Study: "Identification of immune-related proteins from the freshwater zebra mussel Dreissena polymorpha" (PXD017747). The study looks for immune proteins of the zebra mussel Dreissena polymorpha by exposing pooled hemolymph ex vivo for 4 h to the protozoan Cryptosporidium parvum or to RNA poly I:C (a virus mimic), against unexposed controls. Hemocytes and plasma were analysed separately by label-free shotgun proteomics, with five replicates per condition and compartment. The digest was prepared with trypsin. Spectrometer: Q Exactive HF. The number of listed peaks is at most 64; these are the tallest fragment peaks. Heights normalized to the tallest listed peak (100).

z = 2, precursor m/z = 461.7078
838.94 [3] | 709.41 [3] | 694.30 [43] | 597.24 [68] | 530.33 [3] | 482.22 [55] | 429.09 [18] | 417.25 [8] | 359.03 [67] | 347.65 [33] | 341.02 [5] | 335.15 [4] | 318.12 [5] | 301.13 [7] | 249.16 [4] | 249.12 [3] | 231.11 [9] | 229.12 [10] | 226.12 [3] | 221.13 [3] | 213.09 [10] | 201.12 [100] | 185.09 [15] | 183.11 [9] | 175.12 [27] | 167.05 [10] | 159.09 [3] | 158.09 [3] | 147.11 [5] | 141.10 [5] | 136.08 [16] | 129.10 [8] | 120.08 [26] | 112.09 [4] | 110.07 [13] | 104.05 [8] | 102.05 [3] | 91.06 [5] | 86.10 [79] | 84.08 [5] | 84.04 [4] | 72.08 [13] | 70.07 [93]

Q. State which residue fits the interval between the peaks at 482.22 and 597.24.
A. Observed 115.02, residue mass 115.03, matched to aspartate (D).

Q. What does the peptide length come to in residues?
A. Residue count: 7.

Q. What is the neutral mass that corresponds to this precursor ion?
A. The m/z less the proton mass (1.00728), all multiplied by 2, is 921.401 Da.

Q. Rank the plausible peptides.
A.
#1 DLPDFC[+57.0215]R (prob. 98%)

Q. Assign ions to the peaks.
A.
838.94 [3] unknown | 709.41 [3] unknown | 694.30 [43] y5 | 597.24 [68] y4 | 530.33 [3] unknown | 482.22 [55] y3 | 429.09 [18] unknown | 417.25 [8] unknown | 359.03 [67] unknown | 347.65 [33] y5(2+) | 341.02 [5] unknown | 335.15 [4] y2 | 318.12 [5] y2-17 | 301.13 [7] unknown | 249.16 [4] unknown | 249.12 [3] unknown | 231.11 [9] unknown | 229.12 [10] b2 | 226.12 [3] unknown | 221.13 [3] unknown | 213.09 [10] PD internal | 201.12 [100] a2 | 185.09 [15] PD-28 internal | 183.11 [9] unknown | 175.12 [27] y1 | 167.05 [10] unknown | 159.09 [3] unknown | 158.09 [3] y1-17 | 147.11 [5] unknown | 141.10 [5] unknown | 136.08 [16] unknown | 129.10 [8] unknown | 120.08 [26] imm. F | 112.09 [4] imm. R-17 | 110.07 [13] unknown | 104.05 [8] unknown | 102.05 [3] unknown | 91.06 [5] unknown | 86.10 [79] imm. L/I | 84.08 [5] unknown | 84.04 [4] unknown | 72.08 [13] unknown | 70.07 [93] imm. P

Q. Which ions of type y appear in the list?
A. y1, y2, y3, y4 and y5.

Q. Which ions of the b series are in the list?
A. b2.

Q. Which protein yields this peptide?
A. DJ-1/PfpI domain-containing protein (DPMN_169386, A0A9D4DUK1), residues 157 to 163 (shared; other genes: 5).

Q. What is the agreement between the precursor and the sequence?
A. m/z calculated: 461.7080. Resulting error: -0.4 ppm.